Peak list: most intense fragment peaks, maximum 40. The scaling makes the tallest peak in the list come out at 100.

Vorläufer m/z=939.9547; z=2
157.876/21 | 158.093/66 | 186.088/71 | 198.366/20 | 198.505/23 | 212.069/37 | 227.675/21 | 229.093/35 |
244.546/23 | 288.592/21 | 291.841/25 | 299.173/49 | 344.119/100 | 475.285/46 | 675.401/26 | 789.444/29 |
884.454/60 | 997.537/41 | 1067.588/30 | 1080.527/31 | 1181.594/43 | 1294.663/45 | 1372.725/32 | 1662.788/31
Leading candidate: NNDYFDIISLNEFFK
Match probability: 90%
Alternative assignments: none found
Share of listed intensity explained: 33% | Bonds covered: 5 of 14 | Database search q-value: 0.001 | Measured neutral mass: 1877.895 Da | Residues whose order the peaks leave open: F5-I7, S9-K15
Peak labels: 344.119 is b3 | 884.454 is y7 | 997.537 is y8 | 212.069 is b2-NH3 | 229.093 is b2 | 1372.725 is y11
Likely also present: NAIETQDEHIINFLNFMNSINLTK/3 at m/z 940.48, with 186.088 is b2 | 299.173 is b3 | 475.285 is y4 | 675.401 is y6 | 789.444 is y7 | 1181.594 is y10

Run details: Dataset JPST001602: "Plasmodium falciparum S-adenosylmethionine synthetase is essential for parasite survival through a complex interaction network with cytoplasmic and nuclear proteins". Experimental condition: organism: Plasmodium falciparum; strain: NF54; extract: streptavidin pull-down of biotinylated proteins; method: nanoLC-MS/MS Orbitrap Exploris 480 DDA positive mode. Proteins were proteolysed with trypsin. Which fragmentation method? HCD.